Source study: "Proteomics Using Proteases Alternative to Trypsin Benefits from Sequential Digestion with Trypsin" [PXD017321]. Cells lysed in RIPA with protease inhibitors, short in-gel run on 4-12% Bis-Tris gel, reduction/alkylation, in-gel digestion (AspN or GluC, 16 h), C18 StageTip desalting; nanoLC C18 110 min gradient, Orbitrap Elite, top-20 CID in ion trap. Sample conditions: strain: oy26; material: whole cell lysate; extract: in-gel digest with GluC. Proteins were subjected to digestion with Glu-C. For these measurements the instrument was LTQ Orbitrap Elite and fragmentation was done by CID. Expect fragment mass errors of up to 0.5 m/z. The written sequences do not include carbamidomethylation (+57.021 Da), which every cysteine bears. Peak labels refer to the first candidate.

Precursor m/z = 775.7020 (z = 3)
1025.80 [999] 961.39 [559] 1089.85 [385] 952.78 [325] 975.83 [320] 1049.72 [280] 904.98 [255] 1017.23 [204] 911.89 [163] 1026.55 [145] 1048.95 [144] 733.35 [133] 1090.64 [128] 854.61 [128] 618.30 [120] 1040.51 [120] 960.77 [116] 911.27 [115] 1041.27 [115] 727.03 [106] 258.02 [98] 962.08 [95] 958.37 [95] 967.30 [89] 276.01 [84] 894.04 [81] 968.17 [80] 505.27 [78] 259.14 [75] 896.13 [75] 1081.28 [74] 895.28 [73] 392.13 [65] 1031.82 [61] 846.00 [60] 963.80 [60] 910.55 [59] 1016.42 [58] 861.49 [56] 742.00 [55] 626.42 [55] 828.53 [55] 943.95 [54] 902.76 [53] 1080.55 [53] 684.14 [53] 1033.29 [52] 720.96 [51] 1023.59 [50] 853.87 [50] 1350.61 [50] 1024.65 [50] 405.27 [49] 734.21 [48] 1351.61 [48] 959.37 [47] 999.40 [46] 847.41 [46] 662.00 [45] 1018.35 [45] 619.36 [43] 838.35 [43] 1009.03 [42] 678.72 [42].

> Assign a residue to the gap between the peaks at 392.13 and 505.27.
The gap comes to 113.14. The residue that fits is leucine or isoleucine (L/I), residue mass 113.08.

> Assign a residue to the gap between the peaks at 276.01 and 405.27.
For a gap of 129.26, the match is glutamate (E), with residue mass 129.04.

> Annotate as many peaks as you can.
276.01 -> y2 +QE; 405.27 -> y3 +E; 733.35 -> y6 +NTL; 975.83 -> y8 +NK; 854.61 -> y14++; 911.27 -> y15++ +I; 967.30 -> y16++ +L; 1048.95 -> y17++ +Y; 392.13 -> b3 +VEY; 505.27 -> b4 +L; 618.30 -> b5 +I; 626.42 -> b10++; 1350.61 -> b11 +V; 853.87 -> b14++ +NKN; 961.39 -> b16++ +TL; 1025.80 -> b17++ +E; 1089.85 -> b18++ +Q; 727.03 -> b18+++; 258.02 -> y2-H2O; 1080.55 -> b18-H2O++; 958.37 -> y8-NH3 or y16-H2O++; 734.21 -> y6 M+1; 1351.61 -> b11 M+1

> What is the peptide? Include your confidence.
VEYLIKDCDDVNKNTLEQE (secure)

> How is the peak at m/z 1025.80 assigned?
The peak at m/z 1025.80 is assigned to b17++, which represents the first 17 residues (VEYLIKDCDDVNKNTLE), charge 2+.

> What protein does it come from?
Superoxide dismutase 1 copper chaperone (ccs1, Q10357), residues 4 to 22.